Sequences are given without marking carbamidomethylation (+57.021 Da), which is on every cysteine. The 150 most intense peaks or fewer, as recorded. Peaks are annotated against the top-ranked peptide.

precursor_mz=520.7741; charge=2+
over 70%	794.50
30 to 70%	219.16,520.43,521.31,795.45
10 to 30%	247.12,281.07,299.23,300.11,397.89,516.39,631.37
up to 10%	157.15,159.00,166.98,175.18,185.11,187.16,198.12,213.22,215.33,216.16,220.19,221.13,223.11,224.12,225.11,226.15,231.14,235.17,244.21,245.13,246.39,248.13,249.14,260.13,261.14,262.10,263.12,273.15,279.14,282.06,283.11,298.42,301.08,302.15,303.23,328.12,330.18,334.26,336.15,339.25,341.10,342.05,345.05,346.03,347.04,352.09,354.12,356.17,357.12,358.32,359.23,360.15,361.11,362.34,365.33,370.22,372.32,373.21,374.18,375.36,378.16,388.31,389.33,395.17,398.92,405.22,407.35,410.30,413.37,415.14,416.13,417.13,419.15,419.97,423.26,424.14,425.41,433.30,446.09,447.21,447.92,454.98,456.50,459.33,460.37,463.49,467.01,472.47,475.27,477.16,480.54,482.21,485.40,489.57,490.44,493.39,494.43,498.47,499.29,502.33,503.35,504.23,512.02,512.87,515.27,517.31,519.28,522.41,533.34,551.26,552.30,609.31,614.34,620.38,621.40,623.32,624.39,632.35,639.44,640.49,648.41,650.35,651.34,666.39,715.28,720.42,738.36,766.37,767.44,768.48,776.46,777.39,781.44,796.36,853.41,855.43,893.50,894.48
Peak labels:
244.21 → y2+ +PK
372.32 → y3+ +K
516.39 → y5+ +GS
631.37 → y6+ +D
794.50 → y7+ +Y
397.89 → y7++
893.50 → y8+ +V
247.12 → b2+ +FV
894.48 → b8+
226.15 → y2-H2O+
499.29 → y5-NH3+
776.46 → y7-H2O+
219.16 → a2+
517.31 → y5+ 13C
632.35 → y6+ 13C
795.45 → y7+ 13C
Suggested sequence: FVYDGSKPK
Confidence in the match: 0.99
Modifications: none
Elemental formula: C49H73N11O14
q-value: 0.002
Residues whose order the peaks leave open: G5-S6

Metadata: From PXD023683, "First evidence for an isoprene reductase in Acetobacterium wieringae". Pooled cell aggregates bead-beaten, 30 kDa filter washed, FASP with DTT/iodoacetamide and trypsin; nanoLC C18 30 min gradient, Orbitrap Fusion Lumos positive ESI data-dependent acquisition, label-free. Conditions of this sample: organism: enrichment culture (Acetobacterium wieringae and Comamonas sp.); material: cells; medium: H2/bicarbonate minimal medium; treatment: isoprene; time: 10 days. Peptides were generated by digestion with trypsin. These are HCD spectra acquired on Orbitrap Fusion Lumos. Low-resolution MS/MS; allow 0.5 m/z on fragment masses.